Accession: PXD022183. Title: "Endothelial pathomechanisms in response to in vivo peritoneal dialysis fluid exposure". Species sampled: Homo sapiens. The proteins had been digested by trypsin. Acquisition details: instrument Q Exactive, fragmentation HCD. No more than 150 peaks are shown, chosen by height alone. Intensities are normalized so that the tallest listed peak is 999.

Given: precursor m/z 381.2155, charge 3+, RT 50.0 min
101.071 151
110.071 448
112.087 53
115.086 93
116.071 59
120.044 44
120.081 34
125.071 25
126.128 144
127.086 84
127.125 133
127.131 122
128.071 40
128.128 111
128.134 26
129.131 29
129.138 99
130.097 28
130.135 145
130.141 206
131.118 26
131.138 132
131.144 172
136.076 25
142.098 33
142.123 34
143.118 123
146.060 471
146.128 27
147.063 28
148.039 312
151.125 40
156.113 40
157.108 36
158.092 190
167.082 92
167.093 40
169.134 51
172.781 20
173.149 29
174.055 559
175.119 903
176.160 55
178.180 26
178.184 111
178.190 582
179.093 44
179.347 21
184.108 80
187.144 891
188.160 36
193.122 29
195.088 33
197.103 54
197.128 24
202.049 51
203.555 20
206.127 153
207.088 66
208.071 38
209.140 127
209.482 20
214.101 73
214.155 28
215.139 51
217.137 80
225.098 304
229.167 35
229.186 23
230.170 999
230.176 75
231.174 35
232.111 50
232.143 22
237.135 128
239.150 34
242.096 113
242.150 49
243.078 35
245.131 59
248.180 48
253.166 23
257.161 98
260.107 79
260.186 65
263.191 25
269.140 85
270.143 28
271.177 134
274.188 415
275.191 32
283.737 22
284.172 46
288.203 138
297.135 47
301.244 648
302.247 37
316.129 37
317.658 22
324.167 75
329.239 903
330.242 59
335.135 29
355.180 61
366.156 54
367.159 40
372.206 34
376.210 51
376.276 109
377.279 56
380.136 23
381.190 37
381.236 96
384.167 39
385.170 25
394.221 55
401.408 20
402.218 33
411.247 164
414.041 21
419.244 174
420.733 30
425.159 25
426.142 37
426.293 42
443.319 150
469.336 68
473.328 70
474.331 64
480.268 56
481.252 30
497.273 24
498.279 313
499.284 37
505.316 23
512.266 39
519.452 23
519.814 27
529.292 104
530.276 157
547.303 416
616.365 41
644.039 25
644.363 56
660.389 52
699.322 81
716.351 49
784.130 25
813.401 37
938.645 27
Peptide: [+229.1629]-VPW[+31.9898]SHVR
Match confidence: highly likely
Mods: a TMT 6/10/11-plex tag on the N-terminus and dioxidation on W3
Elemental formula: C49[13C]4H81N14[15N]O13
Monoisotopic mass: 1140.6243 Da
Share of listed intensity explained: 45%
Cleavages seen: 6 of 6
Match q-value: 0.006
Protein: Probable aminopeptidase NPEPL1 (NPEPL1, Q8NDH3)
Neutral mass: 1140.625 Da
Ion assignments: Imm-H = 110.071, Imm-R-17 = 112.087, reporter ion = 126.128, reporter ion = 127.125, reporter ion = 127.131, reporter ion = 128.128, reporter ion = 128.134, reporter ion = 129.131, reporter ion = 129.138, reporter ion = 130.135, reporter ion = 130.141, reporter ion = 131.138, reporter ion = 131.144, y1-18 = 157.108, y1-17 = 158.092, y1 = 175.119, y3^2 = 206.127, cleaved tag = 230.170, cleaved tag M+1 = 231.174, y2-17 = 257.161, y2 = 274.188, y2 M+1 = 275.191, a1 = 301.244, a1 M+1 = 302.247, int(SHV) = 324.167, b1 = 329.239, b1 M+1 = 330.242, y3-17 = 394.221, y3 = 411.247, b2 = 426.293, y4-18 = 480.268, y4-17 = 481.252, y4 = 498.279, y4 M+1 = 499.284, a3 = 616.365, b3 = 644.363, y5-17 = 699.322, y5 = 716.351, y6 = 813.401